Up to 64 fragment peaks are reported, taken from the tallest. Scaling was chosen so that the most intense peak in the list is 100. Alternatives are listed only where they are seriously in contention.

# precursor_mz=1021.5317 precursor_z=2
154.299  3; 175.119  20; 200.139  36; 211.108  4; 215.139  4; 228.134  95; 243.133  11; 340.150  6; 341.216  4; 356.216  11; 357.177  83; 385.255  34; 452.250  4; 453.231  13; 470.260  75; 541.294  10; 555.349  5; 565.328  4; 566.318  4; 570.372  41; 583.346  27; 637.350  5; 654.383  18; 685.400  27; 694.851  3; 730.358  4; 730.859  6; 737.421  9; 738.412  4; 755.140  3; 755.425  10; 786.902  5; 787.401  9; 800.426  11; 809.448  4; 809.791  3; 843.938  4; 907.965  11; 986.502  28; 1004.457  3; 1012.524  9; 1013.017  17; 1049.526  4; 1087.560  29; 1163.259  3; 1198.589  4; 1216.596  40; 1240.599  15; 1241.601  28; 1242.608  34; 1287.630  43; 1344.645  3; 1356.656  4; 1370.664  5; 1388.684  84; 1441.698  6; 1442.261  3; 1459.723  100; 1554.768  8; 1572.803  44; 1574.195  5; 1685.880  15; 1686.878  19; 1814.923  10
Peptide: NLELLATAETWDN(deam)GKPIR
Posterior probability: 0.99
Close rivals: none close
Modifications: deamidation on N13 | Elemental formula: C90H144N24O30 | Calculated mass: 2041.0480 Da | Share of listed intensity explained: 88% | Backbone bonds with an ion: 14 of 17 | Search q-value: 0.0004 | Taxon: Paracoccus denitrificans
Peak labels: 1459.723 is y13, 228.134 is b2, 1388.684 is y12, 357.177 is b3, 470.260 is b4, 1572.803 is y14, 1287.630 is y11, 570.372 is y5, 1216.596 is y10, 200.139 is a2, 385.255 is y3, 1087.560 is y9, 986.502 is y8, 583.346 is b5, 685.400 is y6, 175.119 is y1, 1686.878 is y15 13C, 654.383 is b6, 1013.017 is prec-NH3++, 1685.880 is y15, 453.231 is b4-NH3, 243.133 is internal-LE, 356.216 is internal-LEL, 800.426 is y7, 907.965 is y16++, 755.425 is b7, 1814.923 is y16, 737.421 is b7-H2O, 1012.524 is prec-H2O++, 1554.768 is y14-H2O, 340.150 is b3-NH3, 730.859 is y13++ 13C, 1441.698 is y13-H2O, 1370.664 is y12-H2O, 637.350 is b6-NH3, 555.349 is a5, 786.902 is y14++, 738.412 is b7-NH3, 809.448 is b8-NH3, 730.358 is y13++, 211.108 is b2-NH3, 566.318 is b5-NH3, 452.250 is b4-H2O, 1198.589 is y10-H2O, 215.139 is internal-LE-CO, 565.328 is b5-H2O, 694.851 is y12++

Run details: Sample: Paracoccus denitrificans SD1. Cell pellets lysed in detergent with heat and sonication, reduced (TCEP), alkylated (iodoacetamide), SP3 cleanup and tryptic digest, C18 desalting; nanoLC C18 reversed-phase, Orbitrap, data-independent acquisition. Conditions of this sample: material: cells. The peptides come from proteins digested with trypsin. Instrument: Orbitrap Exploris 480 (fragmentation by HCD).